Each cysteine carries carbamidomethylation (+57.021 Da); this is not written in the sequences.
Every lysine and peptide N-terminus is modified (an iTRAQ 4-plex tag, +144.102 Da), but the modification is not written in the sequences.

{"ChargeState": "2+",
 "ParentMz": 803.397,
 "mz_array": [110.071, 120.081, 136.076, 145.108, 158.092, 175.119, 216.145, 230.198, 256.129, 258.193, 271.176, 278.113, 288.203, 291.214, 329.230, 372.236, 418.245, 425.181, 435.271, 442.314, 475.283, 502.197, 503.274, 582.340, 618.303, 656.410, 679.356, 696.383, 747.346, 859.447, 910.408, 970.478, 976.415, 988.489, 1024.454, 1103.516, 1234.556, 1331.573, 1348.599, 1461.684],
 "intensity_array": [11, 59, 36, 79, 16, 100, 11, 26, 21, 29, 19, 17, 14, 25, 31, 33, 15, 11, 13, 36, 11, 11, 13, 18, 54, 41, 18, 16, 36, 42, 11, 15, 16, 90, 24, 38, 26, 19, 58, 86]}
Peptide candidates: {"LNMDEYNFFLR": "99%"}
Matched intensity: 77% | Bonds covered: 10 of 10 | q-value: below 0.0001 | Source protein: Dynein axonemal heavy chain 2 (Dnah2, P0C6F1) | Protein positions: 3730-3740 | Measured neutral mass: 1604.779 Da | Residues the ladder does not order: none
Interpreted peaks: immonium F = 120.081, immonium Y = 136.076, whole tag = 145.108, y1-NH3 = 158.092, y1 = 175.119, a1 = 230.198, b1 = 258.193, y2-NH3 = 271.176, int. YN = 278.113, y2 = 288.203, b2 = 372.236, y3-NH3 = 418.245, int. YNF = 425.181, y3 = 435.271, a3 = 475.283, b3 = 503.274, y4 = 582.340, b4 = 618.303, y5-NH3 = 679.356, y5 = 696.383, b5 = 747.346, y6 = 859.447, b6 = 910.408, y7-H2O = 970.478, y7 = 988.489, b7 = 1024.454, y8 = 1103.516, y9 = 1234.556, y10-NH3 = 1331.573, y10 = 1348.599

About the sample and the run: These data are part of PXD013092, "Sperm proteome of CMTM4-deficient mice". Biological source: Mus musculus. Conditions of this sample: material: sperm; itraq mix: Cmtm4 knockout and wild type. Protease used: trypsin. Measurements were performed with Q Exactive as the instrument.